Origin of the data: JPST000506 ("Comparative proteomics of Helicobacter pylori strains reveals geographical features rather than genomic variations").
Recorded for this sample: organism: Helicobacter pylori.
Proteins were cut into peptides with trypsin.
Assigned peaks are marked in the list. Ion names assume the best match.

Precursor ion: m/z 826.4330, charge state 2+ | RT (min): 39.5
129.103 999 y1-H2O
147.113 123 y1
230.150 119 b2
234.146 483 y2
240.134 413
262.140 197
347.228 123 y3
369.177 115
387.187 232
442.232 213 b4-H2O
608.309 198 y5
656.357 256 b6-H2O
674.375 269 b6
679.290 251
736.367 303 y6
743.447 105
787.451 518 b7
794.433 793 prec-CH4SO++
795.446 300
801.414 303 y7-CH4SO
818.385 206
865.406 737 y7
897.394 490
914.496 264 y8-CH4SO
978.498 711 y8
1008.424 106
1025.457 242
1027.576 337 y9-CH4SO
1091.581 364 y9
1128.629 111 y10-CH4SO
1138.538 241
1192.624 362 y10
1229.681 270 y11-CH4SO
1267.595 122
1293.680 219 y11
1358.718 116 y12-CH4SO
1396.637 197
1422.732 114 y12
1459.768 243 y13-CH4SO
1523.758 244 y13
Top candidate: KTETTLIEQNM(+15.99)LSK
Probability correct: 0.99
Modified residues: oxidation on M11
Elemental formula: C69H122N18O26S
Calculated monoisotopic mass: 1650.8498 Da
Error: +1.0 ppm
Explained intensity: 73%
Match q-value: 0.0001
From protein: UPF0174 protein HP_1588 (HP_1588, O26107)
Protein's organism: Helicobacter pylori
Residues the ladder does not order: N10-M11
Likely also present: EKEELQAFNTSDDK (2+, m/z 827.38): y2 262.140, b3 387.187, y6 679.290, y8 897.394, y9 1025.457, y10 1138.538